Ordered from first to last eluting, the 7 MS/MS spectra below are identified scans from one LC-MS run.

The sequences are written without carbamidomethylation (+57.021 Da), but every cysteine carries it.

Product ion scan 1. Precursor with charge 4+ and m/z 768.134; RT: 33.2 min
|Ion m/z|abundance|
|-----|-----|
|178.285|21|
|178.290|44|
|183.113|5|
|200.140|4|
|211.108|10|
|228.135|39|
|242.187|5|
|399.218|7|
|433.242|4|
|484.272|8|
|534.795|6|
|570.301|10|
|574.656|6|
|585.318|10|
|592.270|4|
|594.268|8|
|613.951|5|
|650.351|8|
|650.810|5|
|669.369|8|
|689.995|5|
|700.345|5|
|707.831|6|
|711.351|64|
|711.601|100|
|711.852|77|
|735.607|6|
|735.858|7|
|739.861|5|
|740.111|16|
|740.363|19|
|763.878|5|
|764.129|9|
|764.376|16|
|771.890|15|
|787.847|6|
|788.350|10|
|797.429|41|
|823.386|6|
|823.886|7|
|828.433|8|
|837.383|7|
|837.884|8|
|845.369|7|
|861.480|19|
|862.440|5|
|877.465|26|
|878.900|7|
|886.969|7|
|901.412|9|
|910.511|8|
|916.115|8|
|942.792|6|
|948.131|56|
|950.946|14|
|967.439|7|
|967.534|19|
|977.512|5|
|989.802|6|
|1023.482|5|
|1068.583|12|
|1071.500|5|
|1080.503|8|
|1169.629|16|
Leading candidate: INPEANHEHVCLLGCGVTTGIGAVHNTAK
How sure: fairly high
Formula: C129H209N41O42S2 | Protein: S-(hydroxymethyl)glutathione dehydrogenase (frmA, Q8X5J4)
Assigned peaks:
| m/z | ion |
|---|---|
| 433.24 | y(4) |
| 570.30 | y(5) |
| 669.37 | y(6) |
| 797.43 | y(8) |
| 399.22 | y(8)^2+ |
| 910.51 | y(9) |
| 967.53 | y(10) |
| 484.27 | y(10)^2+ |
| 1068.58 | y(11) |
| 534.80 | y(11)^2+ |
| 1169.63 | y(12) |
| 585.32 | y(12)^2+ |
| 771.89 | y(16)^2+ |
| 828.43 | y(17)^2+ |
| 948.13 | y(27)^3+ |
| 711.35 | y(27)^4+ |
| 739.86 | y(28)^4+ |
| 228.14 | b(2) |
| 707.83 | b(12)^2+ |
| 764.38 | b(13)^2+ |
| 901.41 | b(16)^2+ |
| 950.95 | b(17)^2+ |
| 1080.50 | b(20)^2+ |
| 211.11 | b(2)-NH3 |
| 1071.50 | b(20)-H2O^2+ |
| 200.14 | a(2) |
| 763.88 | parent-NH3^4+ |
| 711.60 | y(27)^4+ isotope |
| 711.85 | y(27)^4+ 2nd isotope |
| 740.11 | y(28)^4+ isotope |
| 740.36 | y(28)^4+ 2nd isotope |
| 764.13 | parent-NH3^4+ isotope |

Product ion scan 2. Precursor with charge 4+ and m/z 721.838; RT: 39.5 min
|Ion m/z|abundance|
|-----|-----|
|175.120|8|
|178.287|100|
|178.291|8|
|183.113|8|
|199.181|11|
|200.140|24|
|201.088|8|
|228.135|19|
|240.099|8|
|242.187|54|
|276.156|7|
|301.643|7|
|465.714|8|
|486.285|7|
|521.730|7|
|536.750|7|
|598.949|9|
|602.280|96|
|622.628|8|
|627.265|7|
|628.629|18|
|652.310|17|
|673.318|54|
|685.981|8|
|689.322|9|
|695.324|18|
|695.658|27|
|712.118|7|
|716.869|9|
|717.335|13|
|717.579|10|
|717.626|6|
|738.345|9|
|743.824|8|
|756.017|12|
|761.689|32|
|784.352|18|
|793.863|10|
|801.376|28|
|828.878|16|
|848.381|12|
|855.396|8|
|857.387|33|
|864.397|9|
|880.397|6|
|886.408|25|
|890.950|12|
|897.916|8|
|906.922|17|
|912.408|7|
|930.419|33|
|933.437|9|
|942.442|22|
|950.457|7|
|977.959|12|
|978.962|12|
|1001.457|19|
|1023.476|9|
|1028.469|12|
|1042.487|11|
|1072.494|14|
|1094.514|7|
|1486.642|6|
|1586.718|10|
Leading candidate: QVPAEAEEMGGEKVEEVAAEQAPNDEK
How sure: fairly high
Formula: C119H190N32O49S | Protein: Uncharacterized protein YffS (yffS, P76550)
Assigned peaks:
| m/z | ion |
|---|---|
| 276.16 | y(2) |
| 602.28 | y(5) |
| 301.64 | y(5)^2+ |
| 673.32 | y(6) |
| 801.38 | y(7) |
| 930.42 | y(8) |
| 465.71 | y(8)^2+ |
| 1001.46 | y(9) |
| 1072.49 | y(10) |
| 536.75 | y(10)^2+ |
| 950.46 | y(18)^2+ |
| 886.41 | y(25)^3+ |
| 228.14 | b(2) |
| 857.39 | b(16)^2+ |
| 906.92 | b(17)^2+ |
| 942.44 | b(18)^2+ |
| 977.96 | b(19)^2+ |
| 1042.49 | b(20)^2+ |
| 784.35 | y(7)-NH3 |
| 912.41 | y(8)-H2O |
| 848.38 | b(16)-H2O^2+ |
| 897.92 | b(17)-H2O^2+ |
| 933.44 | b(18)-H2O^2+ |
| 200.14 | a(2) |
| 717.34 | parent-H2O^4+ |
| 717.58 | parent-NH3^4+ |
| 201.09 | int(AE) |
| 627.27 | int(PAEAEE) |

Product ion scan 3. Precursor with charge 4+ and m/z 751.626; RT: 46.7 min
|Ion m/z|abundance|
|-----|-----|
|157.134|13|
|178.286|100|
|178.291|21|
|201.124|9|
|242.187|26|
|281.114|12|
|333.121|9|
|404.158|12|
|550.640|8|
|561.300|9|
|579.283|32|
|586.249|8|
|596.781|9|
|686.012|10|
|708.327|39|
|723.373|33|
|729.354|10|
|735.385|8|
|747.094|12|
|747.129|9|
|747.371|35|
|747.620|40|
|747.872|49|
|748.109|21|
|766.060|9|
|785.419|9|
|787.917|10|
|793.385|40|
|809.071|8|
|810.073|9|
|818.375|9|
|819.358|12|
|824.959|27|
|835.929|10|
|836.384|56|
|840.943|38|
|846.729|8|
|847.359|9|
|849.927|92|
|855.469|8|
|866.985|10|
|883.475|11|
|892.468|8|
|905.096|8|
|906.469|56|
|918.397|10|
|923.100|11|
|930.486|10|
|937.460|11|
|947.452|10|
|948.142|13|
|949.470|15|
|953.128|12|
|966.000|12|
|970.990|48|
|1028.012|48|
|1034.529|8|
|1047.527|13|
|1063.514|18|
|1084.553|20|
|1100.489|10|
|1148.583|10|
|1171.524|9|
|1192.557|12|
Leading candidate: RAVIESENSAERDQLLENLQEGM[+15.9949]EVK
How sure: fairly high
Formula: C123H207N37O48S | Protein: Small ribosomal subunit protein bS1 (rpsA, P0AG69)
Assigned peaks:
| m/z | ion |
|---|---|
| 579.28 | y(5) |
| 708.33 | y(6) |
| 836.38 | y(7) |
| 949.47 | y(8) |
| 1063.51 | y(9) |
| 1192.56 | y(10) |
| 596.78 | y(10)^2+ |
| 785.42 | b(7) |
| 729.35 | b(13)^2+ |
| 793.39 | b(14)^2+ |
| 849.93 | b(15)^2+ |
| 906.47 | b(16)^2+ |
| 970.99 | b(17)^2+ |
| 1028.01 | b(18)^2+ |
| 1084.55 | b(19)^2+ |
| 723.37 | b(19)^3+ |
| 1148.58 | b(20)^2+ |
| 766.06 | b(20)^3+ |
| 809.07 | b(21)^3+ |
| 953.13 | b(25)^3+ |
| 818.38 | y(7)-H2O |
| 819.36 | y(7)-NH3 |
| 747.13 | parent-H2O^4+ |
| 747.37 | parent-NH3^4+ |
| 747.62 | parent-NH3^4+ isotope |
| 747.87 | parent-NH3^4+ 2nd isotope |

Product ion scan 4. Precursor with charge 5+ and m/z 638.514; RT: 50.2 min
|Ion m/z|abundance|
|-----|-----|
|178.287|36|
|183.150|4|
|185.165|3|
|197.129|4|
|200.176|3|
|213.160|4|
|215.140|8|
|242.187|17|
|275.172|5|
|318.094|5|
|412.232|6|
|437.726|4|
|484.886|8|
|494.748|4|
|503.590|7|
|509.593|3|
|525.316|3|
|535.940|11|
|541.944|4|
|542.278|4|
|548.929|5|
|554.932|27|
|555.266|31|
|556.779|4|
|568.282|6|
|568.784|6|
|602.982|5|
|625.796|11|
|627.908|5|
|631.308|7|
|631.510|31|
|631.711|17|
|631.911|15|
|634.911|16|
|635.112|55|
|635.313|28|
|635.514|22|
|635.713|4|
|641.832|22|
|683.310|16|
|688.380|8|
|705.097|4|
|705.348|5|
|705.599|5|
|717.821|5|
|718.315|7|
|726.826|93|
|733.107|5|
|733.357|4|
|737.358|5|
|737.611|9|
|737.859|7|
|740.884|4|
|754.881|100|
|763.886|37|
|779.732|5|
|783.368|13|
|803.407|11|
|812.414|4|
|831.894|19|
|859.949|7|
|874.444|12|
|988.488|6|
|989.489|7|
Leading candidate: ELEGHNVLTHLGPEPLSDDFNGEYLHQK
How sure: fairly high
Formula: C141H210N38O47 | Protein: Formamidopyrimidine-DNA glycosylase (mutM, P05523)
Assigned peaks:
| m/z | ion |
|---|---|
| 275.17 | y(2) |
| 412.23 | y(3) |
| 525.32 | y(4) |
| 688.38 | y(5) |
| 874.44 | y(7) |
| 437.73 | y(7)^2+ |
| 988.49 | y(8) |
| 494.75 | y(8)^2+ |
| 568.28 | y(9)^2+ |
| 625.80 | y(10)^2+ |
| 683.31 | y(11)^2+ |
| 726.83 | y(12)^2+ |
| 484.89 | y(12)^3+ |
| 783.37 | y(13)^2+ |
| 831.89 | y(14)^2+ |
| 554.93 | y(14)^3+ |
| 763.89 | b(14)^2+ |
| 509.59 | b(14)^3+ |
| 812.41 | b(15)^2+ |
| 541.94 | b(15)^3+ |
| 717.82 | y(12)-H2O^2+ |
| 718.32 | y(12)-NH3^2+ |
| 556.78 | b(10)-H2O^2+ |
| 641.83 | b(12)-H2O^2+ |
| 754.88 | b(14)-H2O^2+ |
| 803.41 | b(15)-H2O^2+ |
| 859.95 | b(16)-H2O^2+ |
| 215.14 | a(2) |
| 634.91 | parent-H2O^5+ |
| 635.11 | parent-NH3^5+ |
| 185.17 | int(VL-CO) |
| 213.16 | int(VL) |
| 318.09 | int(SDD) |
| 542.28 | int(YLHQ) |
| 555.27 | y(14)^3+ isotope |
| 568.78 | y(9)^2+ isotope |
| 635.31 | parent-NH3^5+ isotope |
| 635.51 | parent-NH3^5+ 2nd isotope |
| 635.71 | parent-NH3^5+ 3rd isotope |
| 989.49 | y(8) isotope |

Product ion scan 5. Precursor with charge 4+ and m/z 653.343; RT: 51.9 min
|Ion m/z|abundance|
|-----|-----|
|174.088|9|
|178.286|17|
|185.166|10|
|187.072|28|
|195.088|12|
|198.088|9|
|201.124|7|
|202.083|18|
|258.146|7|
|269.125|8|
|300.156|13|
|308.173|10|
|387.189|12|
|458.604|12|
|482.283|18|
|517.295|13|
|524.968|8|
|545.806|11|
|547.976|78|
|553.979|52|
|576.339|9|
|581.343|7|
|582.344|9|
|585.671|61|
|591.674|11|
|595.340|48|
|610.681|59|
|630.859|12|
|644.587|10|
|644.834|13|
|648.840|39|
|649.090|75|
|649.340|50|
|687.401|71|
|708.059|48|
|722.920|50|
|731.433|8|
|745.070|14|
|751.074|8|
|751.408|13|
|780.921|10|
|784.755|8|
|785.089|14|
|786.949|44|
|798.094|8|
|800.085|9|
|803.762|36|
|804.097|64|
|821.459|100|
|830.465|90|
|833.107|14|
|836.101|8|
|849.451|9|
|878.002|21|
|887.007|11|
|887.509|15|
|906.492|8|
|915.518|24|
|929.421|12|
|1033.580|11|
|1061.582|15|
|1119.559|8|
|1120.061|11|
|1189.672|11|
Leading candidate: NSGTEPTIIHYLETPPTRDELVK
How sure: fairly high
Formula: C115H184N30O39 | Protein: Arsenate reductase (arsC, P0AB96)
Assigned peaks:
| m/z | ion |
|---|---|
| 780.92 | y(13)^2+ |
| 849.45 | y(14)^2+ |
| 1061.58 | y(18)^2+ |
| 708.06 | y(18)^3+ |
| 751.07 | y(19)^3+ |
| 784.76 | y(20)^3+ |
| 803.76 | y(21)^3+ |
| 202.08 | b(2) |
| 174.09 | a(2) |
| 648.84 | parent-H2O^4+ |
| 649.09 | parent-NH3^4+ |
| 649.34 | parent-NH3^4+ isotope |
| 751.41 | y(19)^3+ isotope |
| 785.09 | y(20)^3+ isotope |
| 804.10 | y(21)^3+ isotope |

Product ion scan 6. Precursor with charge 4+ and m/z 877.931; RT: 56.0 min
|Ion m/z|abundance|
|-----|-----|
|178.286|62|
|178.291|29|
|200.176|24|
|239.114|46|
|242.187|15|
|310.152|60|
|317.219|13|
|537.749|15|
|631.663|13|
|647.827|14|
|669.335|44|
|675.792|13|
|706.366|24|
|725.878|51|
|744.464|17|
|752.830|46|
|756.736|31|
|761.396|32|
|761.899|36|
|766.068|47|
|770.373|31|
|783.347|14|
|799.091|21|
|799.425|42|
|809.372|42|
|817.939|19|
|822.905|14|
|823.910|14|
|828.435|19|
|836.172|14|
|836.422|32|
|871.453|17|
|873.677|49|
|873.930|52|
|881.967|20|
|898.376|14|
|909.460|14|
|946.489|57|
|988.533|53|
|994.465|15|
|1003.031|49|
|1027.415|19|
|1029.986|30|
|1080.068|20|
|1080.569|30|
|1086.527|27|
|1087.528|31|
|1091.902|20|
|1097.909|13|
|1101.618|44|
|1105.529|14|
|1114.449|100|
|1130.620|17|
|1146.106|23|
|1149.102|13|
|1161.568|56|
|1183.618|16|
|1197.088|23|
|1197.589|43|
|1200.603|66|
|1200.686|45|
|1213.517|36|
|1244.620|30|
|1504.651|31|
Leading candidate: AYTTLRDELHHLALQELPGHVSEDCFTAER
How sure: fairly high
Formula: C152H234N44O50S | Protein: Bifunctional glutamine synthetase adenylyltransferase/adenylyl-removing enzyme (glnE, P30870)
Assigned peaks:
| m/z | ion |
|---|---|
| 783.35 | y(6) |
| 898.38 | y(7) |
| 1027.42 | y(8) |
| 1114.45 | y(9) |
| 1213.52 | y(10) |
| 675.79 | y(11)^2+ |
| 1504.65 | y(13) |
| 752.83 | y(13)^2+ |
| 809.37 | y(14)^2+ |
| 994.47 | y(17)^2+ |
| 1029.99 | y(18)^2+ |
| 1086.53 | y(19)^2+ |
| 770.37 | y(20)^3+ |
| 1200.60 | b(10) |
| 669.34 | b(11)^2+ |
| 725.88 | b(12)^2+ |
| 761.40 | b(13)^2+ |
| 817.94 | b(14)^2+ |
| 881.97 | b(15)^2+ |
| 946.49 | b(16)^2+ |
| 1003.03 | b(17)^2+ |
| 1080.07 | b(19)^2+ |
| 766.07 | b(20)^3+ |
| 799.09 | b(21)^3+ |
| 909.46 | b(24)^3+ |
| 873.68 | parent-NH3^4+ |
| 761.90 | b(13)^2+ isotope |
| 799.43 | b(21)^3+ isotope |
| 873.93 | parent-NH3^4+ isotope |
| 1080.57 | b(19)^2+ isotope |

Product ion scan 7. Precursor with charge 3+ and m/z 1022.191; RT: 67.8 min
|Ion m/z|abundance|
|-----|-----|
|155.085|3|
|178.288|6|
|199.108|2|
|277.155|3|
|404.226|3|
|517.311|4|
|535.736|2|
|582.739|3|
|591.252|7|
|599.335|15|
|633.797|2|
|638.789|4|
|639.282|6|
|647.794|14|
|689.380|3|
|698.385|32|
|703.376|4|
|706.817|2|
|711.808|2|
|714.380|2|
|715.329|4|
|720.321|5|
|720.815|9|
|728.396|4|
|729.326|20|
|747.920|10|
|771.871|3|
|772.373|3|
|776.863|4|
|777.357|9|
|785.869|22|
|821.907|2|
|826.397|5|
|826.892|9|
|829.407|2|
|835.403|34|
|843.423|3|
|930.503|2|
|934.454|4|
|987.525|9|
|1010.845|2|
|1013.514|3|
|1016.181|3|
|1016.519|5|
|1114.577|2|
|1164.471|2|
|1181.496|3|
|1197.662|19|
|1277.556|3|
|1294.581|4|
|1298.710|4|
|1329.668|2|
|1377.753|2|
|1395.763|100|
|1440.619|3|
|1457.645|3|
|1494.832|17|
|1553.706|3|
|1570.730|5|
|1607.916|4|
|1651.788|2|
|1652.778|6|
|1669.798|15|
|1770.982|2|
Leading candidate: QHQSADNSQGQLYIVPTPIGNLADITQR
How sure: fairly high
Formula: C131H210N40O45 | Protein: Ribosomal RNA small subunit methyltransferase I (rsmI, P67088)
Assigned peaks:
| m/z | ion |
|---|---|
| 404.23 | y(3) |
| 517.31 | y(4) |
| 703.38 | y(6) |
| 930.50 | y(8) |
| 987.53 | y(9) |
| 1197.66 | y(11) |
| 599.34 | y(11)^2+ |
| 1298.71 | y(12) |
| 1395.76 | y(13) |
| 698.39 | y(13)^2+ |
| 1494.83 | y(14) |
| 747.92 | y(14)^2+ |
| 1607.92 | y(15) |
| 1770.98 | y(16) |
| 1181.50 | b(11) |
| 591.25 | b(11)^2+ |
| 1294.58 | b(12) |
| 647.79 | b(12)^2+ |
| 1457.65 | b(13) |
| 729.33 | b(13)^2+ |
| 1570.73 | b(14) |
| 785.87 | b(14)^2+ |
| 1669.80 | b(15) |
| 835.40 | b(15)^2+ |
| 934.45 | b(17)^2+ |
| 1377.75 | y(13)-H2O |
| 689.38 | y(13)-H2O^2+ |
| 1164.47 | b(11)-NH3 |
| 582.74 | b(11)-NH3^2+ |
| 1277.56 | b(12)-NH3 |
| 638.79 | b(12)-H2O^2+ |
| 639.28 | b(12)-NH3^2+ |
| 1440.62 | b(13)-NH3 |
| 720.32 | b(13)-H2O^2+ |
| 720.82 | b(13)-NH3^2+ |
| 1553.71 | b(14)-NH3 |
| 776.86 | b(14)-H2O^2+ |
| 777.36 | b(14)-NH3^2+ |
| 1651.79 | b(15)-H2O |
| 1652.78 | b(15)-NH3 |
| 826.40 | b(15)-H2O^2+ |
| 826.89 | b(15)-NH3^2+ |
| 1016.18 | parent-H2O^3+ |
| 1016.52 | parent-NH3^3+ |
| 199.11 | int(PT) |
| 277.16 | int(LY) |

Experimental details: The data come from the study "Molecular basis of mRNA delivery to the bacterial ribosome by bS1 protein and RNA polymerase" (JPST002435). The sample material stems from Escherichia coli. Sample conditions: fraction: peptide SEC fraction 7. Cleavage enzyme: trypsin. How were the spectra acquired? On Orbitrap Fusion Lumos, using HCD.